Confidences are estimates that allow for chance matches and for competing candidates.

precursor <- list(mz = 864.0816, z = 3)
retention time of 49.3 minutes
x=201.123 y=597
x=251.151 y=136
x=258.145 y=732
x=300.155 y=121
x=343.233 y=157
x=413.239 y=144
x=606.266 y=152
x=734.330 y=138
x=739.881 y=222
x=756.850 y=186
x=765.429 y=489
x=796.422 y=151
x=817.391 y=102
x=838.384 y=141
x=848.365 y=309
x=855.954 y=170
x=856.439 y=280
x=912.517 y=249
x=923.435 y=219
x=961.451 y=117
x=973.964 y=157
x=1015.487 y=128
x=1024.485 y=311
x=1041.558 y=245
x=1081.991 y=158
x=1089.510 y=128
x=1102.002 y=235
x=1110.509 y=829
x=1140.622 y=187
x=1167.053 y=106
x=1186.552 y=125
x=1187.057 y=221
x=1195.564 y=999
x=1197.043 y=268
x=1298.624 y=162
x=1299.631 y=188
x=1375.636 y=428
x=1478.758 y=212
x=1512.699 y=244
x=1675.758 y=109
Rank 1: TVGLGDTTGLYHGTQQINQGQMDR (firm, 99%)
Modifications: none
Elemental formula: C107H172N34O39S
Mass error: -0.5 ppm
Matched intensity: 66%
Bonds covered: 15 of 23
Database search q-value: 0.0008
Protein's organism: Paracoccus denitrificans
Neutral mass: 2589.223 Da
Residues whose order the peaks leave open: T1-V2, G9-L10, G13-Q15, G20-R24
Ion assignments:
b2 201.123
b3 258.145
y5 606.266
y6 734.330
y13^2 756.850
y14^2 838.384
y7 848.365
y16^2 923.435
y8 961.451
y17^2 973.964
y18-H2O^2 1015.487
y18^2 1024.485
y19^2 1081.991
y9 1089.510
y20-NH3^2 1102.002
y20^2 1110.509
y21^2 1167.053
y22-H2O^2 1186.552
y22-NH3^2 1187.057
y22^2 1195.564
y12 1375.636
y13 1512.699
y14 1675.758

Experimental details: This one is from Paracoccus denitrificans SD1. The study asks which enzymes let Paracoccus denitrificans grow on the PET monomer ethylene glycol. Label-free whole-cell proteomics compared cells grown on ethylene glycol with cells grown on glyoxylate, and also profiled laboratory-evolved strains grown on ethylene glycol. Sample details: material: cells. Protein cleavage by trypsin. Data were collected with HCD fragmentation on Orbitrap Exploris 480.